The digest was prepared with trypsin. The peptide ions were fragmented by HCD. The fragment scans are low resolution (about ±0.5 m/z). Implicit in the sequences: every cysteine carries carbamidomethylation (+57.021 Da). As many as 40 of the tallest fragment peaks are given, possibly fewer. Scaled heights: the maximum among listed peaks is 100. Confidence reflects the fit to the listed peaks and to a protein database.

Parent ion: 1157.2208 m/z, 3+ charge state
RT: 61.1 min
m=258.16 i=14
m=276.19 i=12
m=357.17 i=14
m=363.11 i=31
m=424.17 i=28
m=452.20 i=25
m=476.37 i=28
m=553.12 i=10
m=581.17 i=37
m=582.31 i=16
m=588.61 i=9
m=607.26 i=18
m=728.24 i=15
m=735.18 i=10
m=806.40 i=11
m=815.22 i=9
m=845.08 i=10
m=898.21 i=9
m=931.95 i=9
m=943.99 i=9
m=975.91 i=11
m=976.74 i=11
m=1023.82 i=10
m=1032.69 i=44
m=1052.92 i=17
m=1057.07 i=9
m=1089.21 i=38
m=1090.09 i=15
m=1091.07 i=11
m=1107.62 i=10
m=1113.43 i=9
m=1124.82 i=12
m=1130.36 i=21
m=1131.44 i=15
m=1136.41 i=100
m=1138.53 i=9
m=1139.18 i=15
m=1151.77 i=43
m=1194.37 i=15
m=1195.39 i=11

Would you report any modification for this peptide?
Yes, the peptide is modified: oxidation on M10.

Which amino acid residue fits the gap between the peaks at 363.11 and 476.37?
Gap: 113.26 | Match: leucine or isoleucine (L/I) | Residue mass: 113.08

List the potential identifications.
ISNHEFSICM[+15.9949]RPNQGYLIVQEMAQMLSEK
Probability: 0.98

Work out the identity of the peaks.
276.19 is y2 | 363.11 is y3 | 476.37 is y4 | 607.26 is y5 | 735.18 is y6 | 806.40 is y7 | 1194.37 is y10 | 452.20 is b4 | 581.17 is b5 | 728.24 is b6 | 815.22 is b7 | 975.91 is b16^2 | 1032.69 is b17^2 | 1089.21 is b18^2 | 1138.53 is b19^2 | 845.08 is b21^3 | 258.16 is y2-18 | 424.17 is a4 | 582.31 is b5 M+1 | 1195.39 is y10 M+1

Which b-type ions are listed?
b4, b5, b6, b7, b16, b17, b18, b19 and b21.

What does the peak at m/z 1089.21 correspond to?
The signal at m/z 1089.21 corresponds to b18^2, namely the first 18 residues (ISNHEFSICMRPNQGYLI), charge 2+.